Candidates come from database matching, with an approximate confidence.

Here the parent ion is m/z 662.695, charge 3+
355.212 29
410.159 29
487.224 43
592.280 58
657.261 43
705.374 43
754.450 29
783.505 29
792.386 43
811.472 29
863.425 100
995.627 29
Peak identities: 592.280 -> y5; 754.450 -> b8; 811.472 -> b9 +G
Rank 1: IGIASQALGIAQASLDC(cam)AVK - fairly high
PTMs: carbamidomethylation on C17
Molecular formula: C85H148N24O28S
From protein: Short-chain specific acyl-CoA dehydrogenase, mitochondrial (Acads, Q07417)
Position in protein: 273-292
Organism: Mus musculus
Residues the ladder does not order: I1-L8, I10-L15, D16-K20

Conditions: The biological material was derived from Mus musculus. The proteins were cleaved with trypsin. Instrument: TripleTOF 5600.